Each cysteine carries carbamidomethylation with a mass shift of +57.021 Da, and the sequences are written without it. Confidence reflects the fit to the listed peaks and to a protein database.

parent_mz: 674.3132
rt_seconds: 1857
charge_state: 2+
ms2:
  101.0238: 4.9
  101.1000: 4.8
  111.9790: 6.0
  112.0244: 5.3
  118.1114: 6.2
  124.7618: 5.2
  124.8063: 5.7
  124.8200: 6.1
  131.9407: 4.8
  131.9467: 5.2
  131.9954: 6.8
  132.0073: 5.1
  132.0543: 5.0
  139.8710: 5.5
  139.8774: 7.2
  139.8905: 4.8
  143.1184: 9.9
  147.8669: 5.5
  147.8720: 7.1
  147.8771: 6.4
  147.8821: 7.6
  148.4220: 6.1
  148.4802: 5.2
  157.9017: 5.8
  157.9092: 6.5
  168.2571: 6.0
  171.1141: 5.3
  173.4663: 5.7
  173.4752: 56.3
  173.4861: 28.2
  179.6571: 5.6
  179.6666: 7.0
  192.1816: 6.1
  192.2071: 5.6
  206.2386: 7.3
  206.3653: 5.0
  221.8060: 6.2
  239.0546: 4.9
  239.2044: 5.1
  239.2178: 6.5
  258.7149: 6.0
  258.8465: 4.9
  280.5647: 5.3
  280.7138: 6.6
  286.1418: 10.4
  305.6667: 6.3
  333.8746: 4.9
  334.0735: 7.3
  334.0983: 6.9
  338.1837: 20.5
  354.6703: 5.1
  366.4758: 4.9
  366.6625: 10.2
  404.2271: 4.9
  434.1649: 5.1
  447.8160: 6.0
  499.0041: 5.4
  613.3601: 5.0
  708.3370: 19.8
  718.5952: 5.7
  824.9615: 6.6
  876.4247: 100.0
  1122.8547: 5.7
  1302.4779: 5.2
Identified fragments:
* 143.1184 = a2+
* 171.1141 = b2+
* 286.1418 = b3+
* 338.1837 = y2+
* 354.6703 = y6++
* 708.3370 = y6+
* 876.4247 = y8+
Best candidate: GLDGEPAPTGDYR (fairly high, 90%)
Mods: none | Elemental formula: C57H86N16O22 | Calculated monoisotopic mass: 1346.6103 Da | Error: +1.2 ppm | Organism: Nitratidesulfovibrio vulgaris

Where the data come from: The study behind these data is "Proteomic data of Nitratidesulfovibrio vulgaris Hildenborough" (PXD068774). Species sampled: Nitratidesulfovibrio vulgaris str. Hildenborough. Sample conditions: strain: Hildenborough DSM 644; material: whole cell pellet; treatment: no sulfamethoxazole; dose: 0 µM; medium: hydrogen, acetate, sulfate; time: day 31, late stationary phase; extract: tryptic digest of crude extract. Protein digestion was performed with trypsin. Instrument: Orbitrap Fusion, HCD.